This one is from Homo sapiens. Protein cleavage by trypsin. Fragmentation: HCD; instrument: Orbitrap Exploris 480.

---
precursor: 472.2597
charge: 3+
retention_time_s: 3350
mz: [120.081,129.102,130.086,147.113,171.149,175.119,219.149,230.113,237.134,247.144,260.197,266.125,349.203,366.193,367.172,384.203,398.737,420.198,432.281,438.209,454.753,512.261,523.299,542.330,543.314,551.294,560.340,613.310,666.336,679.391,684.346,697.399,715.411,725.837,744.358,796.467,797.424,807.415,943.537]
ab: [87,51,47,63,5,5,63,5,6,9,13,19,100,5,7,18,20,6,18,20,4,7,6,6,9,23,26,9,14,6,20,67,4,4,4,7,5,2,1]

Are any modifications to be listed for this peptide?
No, none.

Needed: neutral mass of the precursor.
Subtract 1.00728 from the m/z and multiply the result by 3: 1413.757 Da.

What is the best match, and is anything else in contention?
* KEDVFVHQTAIK: 99%

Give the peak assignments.
* 120.08 = F immonium
* 129.10 = y1-H2O+
* 130.09 = y1-NH3+
* 147.11 = y1+
* 219.15 = VF-CO internal
* 230.11 = QT internal
* 237.13 = VH internal
* 247.14 = VF internal
* 260.20 = y2+
* 266.13 = HQ internal
* 349.20 = y6++
* 367.17 = HQT internal
* 384.20 = FVH internal
* 398.74 = y7++
* 432.28 = y4+
* 438.21 = HQTA internal
* 512.26 = FVHQ internal
* 542.33 = y5-H2O+
* 543.31 = y5-NH3+
* 560.34 = y5+
* 679.39 = y6-H2O+
* 697.40 = y6+
* 796.47 = y7+
* 943.54 = y8+

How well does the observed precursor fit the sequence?
Computed m/z 472.2611, giving -3.1 ppm error.

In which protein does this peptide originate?
Y-box-binding protein 1 (YBX1, P67809), residues 81 to 92; the same sequence is also encoded elsewhere (other genes: 2).

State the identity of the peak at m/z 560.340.
m/z 560.340 = y5+; the last 5 residues (QTAIK), charge 1+.